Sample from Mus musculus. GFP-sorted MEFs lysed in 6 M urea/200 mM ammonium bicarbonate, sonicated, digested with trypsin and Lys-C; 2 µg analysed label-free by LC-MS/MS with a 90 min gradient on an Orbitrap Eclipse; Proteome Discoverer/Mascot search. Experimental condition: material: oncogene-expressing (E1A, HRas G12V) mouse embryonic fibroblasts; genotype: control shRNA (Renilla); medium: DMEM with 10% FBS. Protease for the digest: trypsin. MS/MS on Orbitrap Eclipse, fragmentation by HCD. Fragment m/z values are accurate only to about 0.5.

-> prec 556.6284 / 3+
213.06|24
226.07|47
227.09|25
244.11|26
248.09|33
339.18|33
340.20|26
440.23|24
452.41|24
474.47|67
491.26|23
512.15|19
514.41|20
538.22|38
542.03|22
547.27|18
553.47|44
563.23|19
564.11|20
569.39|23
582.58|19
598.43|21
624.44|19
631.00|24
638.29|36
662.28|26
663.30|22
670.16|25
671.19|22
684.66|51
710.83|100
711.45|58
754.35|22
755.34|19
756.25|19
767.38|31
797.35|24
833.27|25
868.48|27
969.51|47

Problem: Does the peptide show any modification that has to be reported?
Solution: Reportable modification: yes; carbamidomethylation on C2.

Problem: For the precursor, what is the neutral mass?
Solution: Subtract 1.00728 from the m/z and multiply the result by 3: 1666.863 Da.

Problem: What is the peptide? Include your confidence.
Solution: SC[Carbamidomethyl]PQIITALMLQHR
Match confidence: confident, 99%

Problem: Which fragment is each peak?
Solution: y3 +QHR (440.23); y4 +L (553.47); y6 +LM (797.35); y7 +A (868.48); y8 +T (969.51); y9++ +I (542.03); y10++ +I (598.43); y11++ +Q (662.28); y12++ +P (710.83); y12+++ (474.47); b2 +SC[Carbamidomethyl] (248.09)

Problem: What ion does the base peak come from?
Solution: The peak at m/z 710.83 is assigned to y12++, which represents the last 12 residues (PQIITALMLQHR), charge 2+.

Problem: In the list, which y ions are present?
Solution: y3, y4, y6, y7, y8, y9, y10, y11 and y12.

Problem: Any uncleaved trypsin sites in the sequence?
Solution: None present.